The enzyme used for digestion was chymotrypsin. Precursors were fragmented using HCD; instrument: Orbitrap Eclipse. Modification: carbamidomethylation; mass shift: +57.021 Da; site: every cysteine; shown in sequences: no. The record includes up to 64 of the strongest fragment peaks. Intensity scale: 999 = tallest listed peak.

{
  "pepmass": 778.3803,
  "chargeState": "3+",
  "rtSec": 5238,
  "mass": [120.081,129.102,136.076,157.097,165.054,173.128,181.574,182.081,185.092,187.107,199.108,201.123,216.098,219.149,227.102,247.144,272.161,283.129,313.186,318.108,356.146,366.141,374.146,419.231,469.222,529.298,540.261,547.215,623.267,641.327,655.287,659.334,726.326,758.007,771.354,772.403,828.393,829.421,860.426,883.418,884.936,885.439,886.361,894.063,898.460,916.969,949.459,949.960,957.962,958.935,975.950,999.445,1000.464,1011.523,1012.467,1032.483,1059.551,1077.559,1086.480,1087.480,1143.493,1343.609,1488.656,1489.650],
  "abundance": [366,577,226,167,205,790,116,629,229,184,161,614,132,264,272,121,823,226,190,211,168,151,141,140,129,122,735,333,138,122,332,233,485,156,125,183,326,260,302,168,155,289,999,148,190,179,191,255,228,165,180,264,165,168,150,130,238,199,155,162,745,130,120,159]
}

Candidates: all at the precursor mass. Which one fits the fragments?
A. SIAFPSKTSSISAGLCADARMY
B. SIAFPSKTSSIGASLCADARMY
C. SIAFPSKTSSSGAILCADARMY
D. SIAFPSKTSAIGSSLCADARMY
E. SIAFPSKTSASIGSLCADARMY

Result: E, SIAFPSKTSASIGSLCADARMY.

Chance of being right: 99%
Explained peaks:
- y1+ +Y, 182.081
- y3+ +RM, 469.222
- y4+ +A, 540.261
- y5+ +D, 655.287
- y6+ +A, 726.326
- y7+ +C, 886.361
- y8+ +L, 999.445
- y9+ +S, 1086.480
- y10+ +G, 1143.493
- y12+ +SI, 1343.609
- y18++, 957.962
- b2+ +SI, 201.123
- b3+ +A, 272.161
- b4+ +F, 419.231
- b11+, 1077.559
- b11-H2O+, 1059.551
- b14-NH3++, 659.334
- a2+, 173.128
- internal PS-CO, 157.097
- internal PS, 185.092
- internal PSK, 313.186
- F immonium, 120.081
- Y immonium, 136.076
- y9+ isotope, 1087.480